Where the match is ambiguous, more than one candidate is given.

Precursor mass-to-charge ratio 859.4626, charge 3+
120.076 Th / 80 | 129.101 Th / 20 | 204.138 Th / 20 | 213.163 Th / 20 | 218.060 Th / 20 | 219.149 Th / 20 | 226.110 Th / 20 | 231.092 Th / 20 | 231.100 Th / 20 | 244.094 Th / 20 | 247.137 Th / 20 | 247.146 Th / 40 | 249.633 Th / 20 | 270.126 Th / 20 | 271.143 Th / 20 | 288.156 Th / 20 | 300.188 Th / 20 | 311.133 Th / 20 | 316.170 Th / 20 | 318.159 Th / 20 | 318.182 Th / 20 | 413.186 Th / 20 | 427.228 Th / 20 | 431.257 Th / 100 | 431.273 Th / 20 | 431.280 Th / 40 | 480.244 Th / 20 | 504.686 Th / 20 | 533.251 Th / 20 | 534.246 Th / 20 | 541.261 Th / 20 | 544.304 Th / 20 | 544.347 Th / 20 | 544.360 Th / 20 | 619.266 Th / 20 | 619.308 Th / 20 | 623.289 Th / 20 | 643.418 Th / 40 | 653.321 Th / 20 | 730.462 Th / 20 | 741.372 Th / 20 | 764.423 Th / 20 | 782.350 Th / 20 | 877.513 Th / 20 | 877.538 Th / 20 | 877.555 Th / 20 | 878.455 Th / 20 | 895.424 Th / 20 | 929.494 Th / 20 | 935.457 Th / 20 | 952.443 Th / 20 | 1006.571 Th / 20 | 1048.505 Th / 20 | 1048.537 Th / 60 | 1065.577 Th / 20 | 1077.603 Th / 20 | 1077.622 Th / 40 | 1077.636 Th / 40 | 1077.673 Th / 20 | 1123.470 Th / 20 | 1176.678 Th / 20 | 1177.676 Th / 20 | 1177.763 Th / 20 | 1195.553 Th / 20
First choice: FVGSNNYGLLM(ox)STVAEFSVIINGK, probability 90%
Mods: oxidation on M11
Monoisotopic mass: 2575.2992 Da
Intensity explained: 31%
Cleavages seen: 13 of 23
Neutral mass: 2575.366 Da
Stretches of unproven order: F1-V2, G3-Y7, G8-L9, L10-T13, G23-K24
Annotated peaks: [(431.257, "y4"), (247.146, "b2"), (643.418, "y6"), (204.138, "y2"), (219.149, "a2"), (288.156, "int(STV)"), (318.182, "y3"), (544.347, "y5"), (730.462, "y7"), (782.350, "b7"), (877.513, "y8"), (952.443, "b9"), (1006.571, "y9"), (1048.505, "b10-17"), (1077.603, "y10"), (1176.678, "y11"), (1177.676, "y11 isotope"), (1195.553, "b11-17")]

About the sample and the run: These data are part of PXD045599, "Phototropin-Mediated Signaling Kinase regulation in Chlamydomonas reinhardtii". Taxon: Chlamydomonas reinhardtii. Digested with trypsin. Tandem mass spectra were obtained on TripleTOF 5600.